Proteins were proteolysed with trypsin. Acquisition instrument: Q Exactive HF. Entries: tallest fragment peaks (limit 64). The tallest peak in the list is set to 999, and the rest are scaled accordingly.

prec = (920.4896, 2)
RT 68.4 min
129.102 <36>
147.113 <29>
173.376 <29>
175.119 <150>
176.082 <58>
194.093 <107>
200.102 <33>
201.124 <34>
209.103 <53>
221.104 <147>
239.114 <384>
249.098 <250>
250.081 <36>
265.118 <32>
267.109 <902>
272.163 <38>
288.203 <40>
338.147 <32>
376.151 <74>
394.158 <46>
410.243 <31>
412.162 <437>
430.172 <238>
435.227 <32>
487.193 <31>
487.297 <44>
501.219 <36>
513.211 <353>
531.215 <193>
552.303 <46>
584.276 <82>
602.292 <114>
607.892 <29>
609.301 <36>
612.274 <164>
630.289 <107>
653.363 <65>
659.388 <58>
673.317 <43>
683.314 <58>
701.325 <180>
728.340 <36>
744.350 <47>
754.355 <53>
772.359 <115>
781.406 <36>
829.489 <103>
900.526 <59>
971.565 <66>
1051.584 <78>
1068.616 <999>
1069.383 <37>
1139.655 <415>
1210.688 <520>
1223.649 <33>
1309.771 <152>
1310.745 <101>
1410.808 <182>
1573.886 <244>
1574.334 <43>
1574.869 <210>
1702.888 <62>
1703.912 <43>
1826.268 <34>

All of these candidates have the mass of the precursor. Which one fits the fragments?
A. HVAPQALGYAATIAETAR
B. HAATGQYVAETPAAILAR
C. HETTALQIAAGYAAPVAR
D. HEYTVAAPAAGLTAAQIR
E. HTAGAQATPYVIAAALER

Which one? D, HEYTVAAPAAGLTAAQIR.

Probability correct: 0.99
Ion assignments: 175.12 = y1+, 288.20 = y2+, 487.30 = y4+, 659.39 = y6+, 829.49 = y8+, 900.53 = y9+, 971.57 = y10+, 1068.62 = y11+, 1139.66 = y12+, 1210.69 = y13+, 1410.81 = y15+, 267.11 = b2+, 430.17 = b3+, 531.22 = b4+, 630.29 = b5+, 701.33 = b6+, 772.36 = b7+, 1051.58 = y11-NH3+, 249.10 = b2-H2O+, 412.16 = b3-H2O+, 513.21 = b4-H2O+, 612.27 = b5-H2O+, 683.31 = b6-H2O+, 754.36 = b7-H2O+, 239.11 = a2+, 602.29 = a5+, 200.10 = int(AQ), 201.12 = int(TV), 265.12 = int(YT), 272.16 = int(TVA), 376.15 = int(EYT-H2O), 394.16 = int(EYT), 410.24 = int(PAAGL), 435.23 = int(YTVA)